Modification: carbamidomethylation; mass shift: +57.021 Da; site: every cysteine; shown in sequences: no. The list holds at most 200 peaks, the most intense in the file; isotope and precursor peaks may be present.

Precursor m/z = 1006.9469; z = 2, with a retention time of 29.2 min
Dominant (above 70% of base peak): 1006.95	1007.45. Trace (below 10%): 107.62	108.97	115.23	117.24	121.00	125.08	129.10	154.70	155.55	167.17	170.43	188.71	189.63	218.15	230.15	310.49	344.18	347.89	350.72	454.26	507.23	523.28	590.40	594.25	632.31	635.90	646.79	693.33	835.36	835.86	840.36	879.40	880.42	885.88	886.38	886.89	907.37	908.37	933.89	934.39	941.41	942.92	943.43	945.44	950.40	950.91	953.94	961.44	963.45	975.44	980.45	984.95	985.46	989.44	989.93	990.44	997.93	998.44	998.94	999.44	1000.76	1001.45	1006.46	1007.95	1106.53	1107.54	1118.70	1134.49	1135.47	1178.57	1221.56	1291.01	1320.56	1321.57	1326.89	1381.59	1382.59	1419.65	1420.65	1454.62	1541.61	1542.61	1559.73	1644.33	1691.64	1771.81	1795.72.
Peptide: LETKCCDVQWVSCEAK
Probability: 99%
Modifications: only the fixed ones | Calculated monoisotopic mass: 2011.8802 Da | Intensity explained: 93% | Cleavages seen: 13 of 15 | Order taken from the database: V8-Q9, C13-E14
Annotated peaks:
1007.45 → parent 2+ isotope
1006.95 → parent 2+
1007.95 → parent 2+ 2nd isotope
885.88 → y14 2+
886.38 → y14 2+ isotope
998.44 → parent-NH3 2+
594.25 → y5
997.93 → parent-H2O 2+
989.44 → y8-H2O
1541.61 → y12
1542.61 → y12 isotope
879.40 → y7
693.33 → y6
1419.65 → b11
1381.59 → y11
1106.53 → y9
835.36 → y13 2+
998.94 → parent-NH3 2+ isotope
1134.49 → b9
230.15 → int. TK
632.31 → b5
907.37 → b7
1420.65 → b11 isotope
835.86 → y13 2+ isotope
507.23 → y4
1382.59 → y11 isotope
129.10 → y1-H2O
1321.57 → b10 isotope
1107.54 → y9 isotope
1320.56 → b10
1221.56 → y10
218.15 → y2
941.41 → y15-H2O 2+
950.40 → y15 2+
990.44 → y8-H2O isotope
908.37 → b7 isotope
1795.72 → b14
950.91 → y15 2+ isotope
999.44 → parent-NH3 2+ 2nd isotope
933.89 → b15 2+
344.18 → b3
454.26 → b4-H2O

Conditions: Sample conditions: run type: standard. These are HCD spectra. Sample: chemically synthesised peptides.